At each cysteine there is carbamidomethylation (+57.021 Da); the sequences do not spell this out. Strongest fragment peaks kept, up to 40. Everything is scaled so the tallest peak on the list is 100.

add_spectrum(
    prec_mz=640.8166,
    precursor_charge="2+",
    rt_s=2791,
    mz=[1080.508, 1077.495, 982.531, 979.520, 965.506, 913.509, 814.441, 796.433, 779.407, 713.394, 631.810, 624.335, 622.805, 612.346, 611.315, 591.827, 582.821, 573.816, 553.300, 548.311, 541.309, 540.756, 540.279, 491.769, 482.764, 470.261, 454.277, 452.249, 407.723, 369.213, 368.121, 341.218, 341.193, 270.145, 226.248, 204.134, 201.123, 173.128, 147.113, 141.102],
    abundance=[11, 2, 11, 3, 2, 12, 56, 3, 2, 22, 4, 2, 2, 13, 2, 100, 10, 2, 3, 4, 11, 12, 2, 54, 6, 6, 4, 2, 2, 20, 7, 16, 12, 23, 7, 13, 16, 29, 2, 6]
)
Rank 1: SLS[Phospho]VTTASLHGK - 99%
PTMs: phosphorylation on S3; Chemical formula: C51H90N15O21P; Calculated monoisotopic mass: 1279.6173 Da; Bond coverage: 10 of 11; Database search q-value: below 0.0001; Protein: CBS domain-containing protein CBSCBSPB1 (CBSCBSPB1, Q9FMV3); Protein positions: 10-21; Species: Arabidopsis thaliana; Measured neutral mass: 1279.619 Da
Fragment assignments: 147.113 [y1]; 173.128 [a2]; 201.123 [b2]; 204.134 [y2]; 270.145 [b3-H3PO4]; 341.193 [y3]; 368.121 [b3]; 369.213 [b4-H3PO4]; 407.723 [y8^2]; 454.277 [y4]; 470.261 [b5-H3PO4]; 491.769 [y10-H3PO4^2]; 540.756 [y10^2]; 541.309 [y5]; 548.311 [y11-H3PO4^2]; 591.827 [p-H3PO4^2]; 612.346 [y6]; 631.810 [p-H2O^2]; 713.394 [y7]; 796.433 [y8-H2O]; 814.441 [y8]; 913.509 [y9]; 979.520 [b10-H3PO4]; 982.531 [y10-H3PO4]; 1077.495 [b10]; 1080.508 [y10]

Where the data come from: The analysed material came from Arabidopsis thaliana. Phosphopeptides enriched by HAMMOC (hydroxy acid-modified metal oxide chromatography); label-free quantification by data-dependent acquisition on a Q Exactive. Experimental condition: strain: Col-0; genotype: wild type; material: root; treatment: abscisic acid (ABA); dose: 50 µM; time: 0 min; extract: phosphopeptide enrichment (HAMMOC). The peptides result from digestion with trypsin. Measured on Q Exactive (HCD).